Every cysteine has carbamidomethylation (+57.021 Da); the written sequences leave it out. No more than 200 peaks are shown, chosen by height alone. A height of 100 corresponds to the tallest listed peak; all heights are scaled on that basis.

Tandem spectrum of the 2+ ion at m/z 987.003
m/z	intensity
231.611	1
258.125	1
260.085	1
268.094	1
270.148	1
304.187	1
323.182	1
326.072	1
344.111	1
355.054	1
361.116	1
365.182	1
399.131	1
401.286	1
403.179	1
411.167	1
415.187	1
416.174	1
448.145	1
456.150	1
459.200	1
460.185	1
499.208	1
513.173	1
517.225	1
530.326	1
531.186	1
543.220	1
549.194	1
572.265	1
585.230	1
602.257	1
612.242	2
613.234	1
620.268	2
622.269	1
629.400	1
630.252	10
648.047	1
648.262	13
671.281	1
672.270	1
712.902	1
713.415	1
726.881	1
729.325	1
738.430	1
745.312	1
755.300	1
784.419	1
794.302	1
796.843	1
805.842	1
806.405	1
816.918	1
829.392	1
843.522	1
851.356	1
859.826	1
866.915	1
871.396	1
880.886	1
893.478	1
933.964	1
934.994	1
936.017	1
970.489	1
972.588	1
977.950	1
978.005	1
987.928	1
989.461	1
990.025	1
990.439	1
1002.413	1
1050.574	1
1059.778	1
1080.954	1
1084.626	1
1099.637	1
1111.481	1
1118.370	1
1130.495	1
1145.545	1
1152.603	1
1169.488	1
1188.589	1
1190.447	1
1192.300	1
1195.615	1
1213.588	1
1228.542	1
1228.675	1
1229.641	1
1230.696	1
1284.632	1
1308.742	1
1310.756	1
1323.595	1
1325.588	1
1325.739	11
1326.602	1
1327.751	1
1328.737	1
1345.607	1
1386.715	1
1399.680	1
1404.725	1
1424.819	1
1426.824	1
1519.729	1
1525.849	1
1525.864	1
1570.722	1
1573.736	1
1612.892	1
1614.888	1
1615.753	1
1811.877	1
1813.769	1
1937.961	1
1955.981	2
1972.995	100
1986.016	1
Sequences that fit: {"GMGDSTVPEQQK(+86.04)VELLR": "25%", "another sequence or form": "75%"}
Observed mass: 1971.991 Da
Peak labels:
401.286 → y3+ +LLR
530.326 → y4+ +E
629.400 → y5+ +V
843.522 → y6+ +K(+86.04)
1099.637 → y8+ +QQ
1228.675 → y9+ +E
1325.739 → y10+ +P
1424.819 → y11+ +V
712.902 → y11++
1525.864 → y12+ +T
1612.892 → y13+ +S
361.116 → b4+
448.145 → b5+ +S
549.194 → b6+ +T
648.262 → b7+ +V
745.312 → b8+ +P
1002.413 → b10+ +EQ
1130.495 → b11+ +Q
1308.742 → y10-NH3+
531.186 → b6-H2O+
630.252 → b7-H2O+
1326.602 → b12-H2O+
620.268 → a7+
978.005 → prec-H2O++
1972.995 → prec+

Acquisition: The sample analysed here came from Mus musculus. Sample details: material: kidney. The digestion used trypsin. Data were collected on timsTOF Pro. Processing: isotope clusters collapsed and converted to charge 1; other peaks left as measured.